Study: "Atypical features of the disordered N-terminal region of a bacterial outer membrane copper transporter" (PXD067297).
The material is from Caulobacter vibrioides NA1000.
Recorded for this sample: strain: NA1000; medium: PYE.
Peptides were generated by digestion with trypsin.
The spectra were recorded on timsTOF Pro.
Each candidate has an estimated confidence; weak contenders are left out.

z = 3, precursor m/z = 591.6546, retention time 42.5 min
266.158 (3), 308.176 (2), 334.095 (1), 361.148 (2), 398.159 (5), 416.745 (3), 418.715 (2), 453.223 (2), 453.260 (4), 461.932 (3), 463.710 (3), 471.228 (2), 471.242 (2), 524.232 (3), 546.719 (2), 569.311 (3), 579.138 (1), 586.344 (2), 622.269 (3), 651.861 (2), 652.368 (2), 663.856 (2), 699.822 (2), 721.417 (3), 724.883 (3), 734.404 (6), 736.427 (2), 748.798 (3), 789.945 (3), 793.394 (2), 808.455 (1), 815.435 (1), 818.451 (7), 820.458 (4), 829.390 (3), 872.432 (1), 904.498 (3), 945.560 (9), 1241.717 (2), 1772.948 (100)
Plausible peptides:
- HGIYLEDLFVRPSAR, 99%
Chemical formula: C81H125N23O22; Precursor error: +2.8 ppm; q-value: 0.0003; Protein: Acetyltransferase (CCNA_00407, A0A0H3C5T4); Organism: Caulobacter vibrioides
Fragment ions:
y5: 586.34
y7(2+) +FV: 416.75
y8 +L: 945.56
y11(2+) +LED: 651.86
y13(2+) +IY: 789.95
y14(2+) +G: 818.45
b3 +HGI: 308.18
b4 +Y: 471.23
b8(2+): 471.24
y5-NH3: 569.31
y12-NH3(2+): 724.88
b4-H2O: 453.22
b11-NH3(2+): 663.86
parent: 1772.95
y11(2+) iso1: 652.37